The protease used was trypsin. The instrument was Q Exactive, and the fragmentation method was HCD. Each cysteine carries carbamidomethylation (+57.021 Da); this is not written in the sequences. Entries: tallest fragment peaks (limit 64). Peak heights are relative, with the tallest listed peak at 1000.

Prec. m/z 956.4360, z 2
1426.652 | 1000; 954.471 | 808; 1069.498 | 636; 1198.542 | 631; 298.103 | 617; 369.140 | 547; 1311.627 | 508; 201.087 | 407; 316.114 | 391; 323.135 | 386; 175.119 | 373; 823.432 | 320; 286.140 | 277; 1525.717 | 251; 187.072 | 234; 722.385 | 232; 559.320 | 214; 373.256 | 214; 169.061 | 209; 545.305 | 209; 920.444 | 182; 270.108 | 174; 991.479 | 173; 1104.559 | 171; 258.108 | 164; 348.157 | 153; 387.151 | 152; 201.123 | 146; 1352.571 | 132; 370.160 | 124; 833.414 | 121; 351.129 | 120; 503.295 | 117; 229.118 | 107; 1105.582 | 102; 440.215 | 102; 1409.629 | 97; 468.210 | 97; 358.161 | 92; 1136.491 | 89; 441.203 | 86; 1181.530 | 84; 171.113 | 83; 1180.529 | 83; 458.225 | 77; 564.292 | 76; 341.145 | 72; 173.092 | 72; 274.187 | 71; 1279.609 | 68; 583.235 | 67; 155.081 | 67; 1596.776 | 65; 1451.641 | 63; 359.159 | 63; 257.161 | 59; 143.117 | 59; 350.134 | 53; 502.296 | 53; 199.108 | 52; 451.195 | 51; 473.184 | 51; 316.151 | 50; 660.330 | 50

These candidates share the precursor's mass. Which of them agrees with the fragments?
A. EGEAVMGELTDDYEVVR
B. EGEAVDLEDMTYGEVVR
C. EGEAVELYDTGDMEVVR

B (EGEAVDLEDMTYGEVVR). Matching the b and y ions to the spectrum gives 10 for A, 16 for B and 10 for C.

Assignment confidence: confident
Explained peaks:
internal AV-CO: 143.117
b2-H2O: 169.061
internal AV: 171.113
internal EA-CO: 173.092
y1: 175.119
b2: 187.072
internal EA: 201.087
internal DL-CO: 201.123
internal DL: 229.118
y2-NH3: 257.161
internal GEA: 258.108
y2: 274.187
internal AVD: 286.140
b3-H2O: 298.103
b3: 316.114
internal YGE: 350.134
internal DLE: 358.161
a4: 359.159
b4-H2O: 369.140
y3: 373.256
b4: 387.151
b5-H2O: 468.210
y4: 502.296
y5: 559.320
b6-H2O: 583.235
y6: 722.385
y7: 823.432
y8: 954.471
y9: 1069.498
y10-H2O: 1180.529
y10-H2O isotope: 1181.530
y10: 1198.542
y11: 1311.627
y12-NH3: 1409.629
y12: 1426.652
y13: 1525.717
Likely also present: GHQGAIWTVDVDPTSTVLASGSADNTIR (3+, m/z 956.81): y4 503.295, b6 564.292, y8 833.414, y9 920.444, y10 991.479, y11 1104.559, b12 1279.609